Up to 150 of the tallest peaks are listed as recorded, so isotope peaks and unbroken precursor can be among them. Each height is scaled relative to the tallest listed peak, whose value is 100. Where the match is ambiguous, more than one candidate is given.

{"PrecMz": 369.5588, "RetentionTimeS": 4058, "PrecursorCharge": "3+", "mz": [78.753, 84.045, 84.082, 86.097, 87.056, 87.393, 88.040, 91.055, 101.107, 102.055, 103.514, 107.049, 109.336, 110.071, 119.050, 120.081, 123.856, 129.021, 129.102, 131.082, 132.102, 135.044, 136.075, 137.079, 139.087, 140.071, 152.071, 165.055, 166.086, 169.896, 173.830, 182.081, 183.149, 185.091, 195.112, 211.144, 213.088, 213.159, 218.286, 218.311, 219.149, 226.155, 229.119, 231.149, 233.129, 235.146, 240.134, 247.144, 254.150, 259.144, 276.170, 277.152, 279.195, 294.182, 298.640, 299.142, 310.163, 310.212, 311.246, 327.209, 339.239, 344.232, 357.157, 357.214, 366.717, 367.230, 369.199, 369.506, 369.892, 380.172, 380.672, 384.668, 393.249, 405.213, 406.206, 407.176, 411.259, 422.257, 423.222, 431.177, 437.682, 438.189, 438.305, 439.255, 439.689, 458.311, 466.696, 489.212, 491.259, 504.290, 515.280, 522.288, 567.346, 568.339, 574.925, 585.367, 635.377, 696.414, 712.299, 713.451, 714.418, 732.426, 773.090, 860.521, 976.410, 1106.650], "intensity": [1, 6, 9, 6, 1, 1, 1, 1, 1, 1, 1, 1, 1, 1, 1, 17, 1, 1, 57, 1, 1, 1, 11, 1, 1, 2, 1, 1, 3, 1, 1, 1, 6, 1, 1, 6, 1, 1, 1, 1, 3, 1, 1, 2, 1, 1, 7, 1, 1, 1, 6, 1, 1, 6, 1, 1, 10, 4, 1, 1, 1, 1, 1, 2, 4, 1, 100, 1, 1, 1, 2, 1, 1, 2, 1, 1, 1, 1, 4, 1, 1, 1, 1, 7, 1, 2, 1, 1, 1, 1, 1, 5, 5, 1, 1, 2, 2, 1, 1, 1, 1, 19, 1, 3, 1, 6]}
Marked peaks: 166.086 y1; 294.182 y2; 423.222 y3; 522.288 y4; 635.377 y5; 732.426 y6; 366.717 y6++; 860.521 y7; 504.290 y8++; 247.144 b2; 585.367 b5; 276.170 y2-H2O; 277.152 y2-NH3; 405.213 y3-H2O; 714.418 y6-H2O; 422.257 y7-NH3++; 568.339 b5-NH3; 219.149 a2; 1106.650 p; 310.212 internal PIV; 339.239 internal KPI; 357.214 internal VEK; 438.305 internal KPIV; 439.255 internal PIVE; 567.346 internal PIVEK; 84.045 Imm-E-H2O; 84.082 Imm-K-NH3; 86.097 Imm-L/I; 101.107 Imm-K; 102.055 Imm-E; 120.081 Imm-F
Best candidate: VFKPIVEKF (0.99)
Mods: none
Theoretical neutral mass: 1105.6536 Da
Mass error: +0.9 ppm
Explained intensity: 34%
Source protein: RNA 3'-terminal phosphate cyclase (RTCA, O00442)
Location: 139-147
Neutral mass: 1105.655 Da
Residues whose order the peaks leave open: none

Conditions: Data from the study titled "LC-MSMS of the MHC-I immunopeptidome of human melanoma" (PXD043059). The sample material stems from Homo sapiens. Experimental condition: extract: MHC class I immunoprecipitated peptides. The spectra come from peptides that were not subjected to protease digestion. The instrument used was orbitrap.